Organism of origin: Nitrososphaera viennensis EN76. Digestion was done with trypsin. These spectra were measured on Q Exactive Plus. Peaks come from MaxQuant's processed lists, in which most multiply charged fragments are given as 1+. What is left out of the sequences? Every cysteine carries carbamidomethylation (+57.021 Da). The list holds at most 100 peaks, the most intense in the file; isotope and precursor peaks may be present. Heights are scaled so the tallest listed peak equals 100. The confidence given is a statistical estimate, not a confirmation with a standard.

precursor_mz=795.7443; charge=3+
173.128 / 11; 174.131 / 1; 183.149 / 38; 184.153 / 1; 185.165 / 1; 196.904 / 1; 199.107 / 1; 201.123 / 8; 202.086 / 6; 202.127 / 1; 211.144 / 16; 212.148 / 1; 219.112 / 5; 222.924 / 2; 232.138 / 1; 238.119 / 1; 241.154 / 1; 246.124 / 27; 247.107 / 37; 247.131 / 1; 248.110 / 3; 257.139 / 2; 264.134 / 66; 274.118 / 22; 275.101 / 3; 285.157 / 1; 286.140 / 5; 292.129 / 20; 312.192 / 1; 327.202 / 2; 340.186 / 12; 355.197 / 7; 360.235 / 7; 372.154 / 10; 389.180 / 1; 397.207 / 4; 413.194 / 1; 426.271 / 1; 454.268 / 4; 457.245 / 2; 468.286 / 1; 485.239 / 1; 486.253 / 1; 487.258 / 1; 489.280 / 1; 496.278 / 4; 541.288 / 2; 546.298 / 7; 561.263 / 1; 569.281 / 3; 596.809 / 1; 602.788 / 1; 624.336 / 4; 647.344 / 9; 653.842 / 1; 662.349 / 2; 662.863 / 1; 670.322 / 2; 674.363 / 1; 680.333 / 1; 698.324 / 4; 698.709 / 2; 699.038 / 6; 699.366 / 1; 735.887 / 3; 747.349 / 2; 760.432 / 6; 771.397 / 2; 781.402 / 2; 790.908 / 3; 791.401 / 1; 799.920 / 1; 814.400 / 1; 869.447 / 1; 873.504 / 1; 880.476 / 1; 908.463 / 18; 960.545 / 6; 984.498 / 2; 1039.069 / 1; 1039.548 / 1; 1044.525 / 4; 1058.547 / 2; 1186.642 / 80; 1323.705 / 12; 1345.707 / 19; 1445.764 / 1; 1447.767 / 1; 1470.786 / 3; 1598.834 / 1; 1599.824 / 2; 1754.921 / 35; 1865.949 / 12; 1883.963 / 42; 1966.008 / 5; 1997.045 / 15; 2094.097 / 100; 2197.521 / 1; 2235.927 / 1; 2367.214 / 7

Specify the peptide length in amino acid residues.
It has 21 residues.

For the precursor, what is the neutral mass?
2384.211 Da, obtained as 3 × (m/z − 1.00728).

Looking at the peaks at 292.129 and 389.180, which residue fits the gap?
The spacing of 97.051 matches proline (P), whose residue mass is 97.053.

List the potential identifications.
QYPIEGVQFHPESILTGEGRK
Estimated confidence: firm, 99%

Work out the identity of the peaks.
m/z 360.235: y3
m/z 489.280: y4
m/z 546.298: y5
m/z 647.344: y6
m/z 760.432: y7
m/z 873.504: y8
m/z 960.545: y9
m/z 1186.642: y11
m/z 1323.705: y12
m/z 662.349: y12^2
m/z 1470.786: y13
m/z 735.887: y13^2
m/z 1598.834: y14
m/z 799.920: y14^2
m/z 1754.921: y16
m/z 1883.963: y17
m/z 1997.045: y18
m/z 2094.097: y19
m/z 292.129: b2
m/z 389.180: b3
m/z 653.842: y12-17^2
m/z 790.908: y14-18^2
m/z 869.447: y16-17^2
m/z 1865.949: y17-18
m/z 274.118: b2-18
m/z 275.101: b2-17
m/z 372.154: b3-17
m/z 485.239: b4-17
m/z 670.322: b6-18
m/z 1044.525: b9-18
m/z 264.134: a2
m/z 173.128: int SI-28
m/z 183.149: int PI-28
m/z 201.123: int SI
m/z 211.144: int PI
m/z 285.157: int GVQ
m/z 286.140: int EGV
m/z 340.186: int PIE
m/z 397.207: int PIEG
m/z 413.194: int QFH
m/z 496.278: int PIEGV
m/z 624.336: int PIEGVQ
m/z 174.131: int SI-28 isotope
m/z 184.153: int PI-28 isotope
m/z 202.127: int SI isotope
m/z 212.148: int PI isotope
m/z 1599.824: y14 isotope

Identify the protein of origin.
anthranilate synthase (trpG, A0A060HGM2), residues 171 to 191.

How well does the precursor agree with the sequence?
Expected m/z 795.7448; deviation -0.6 ppm.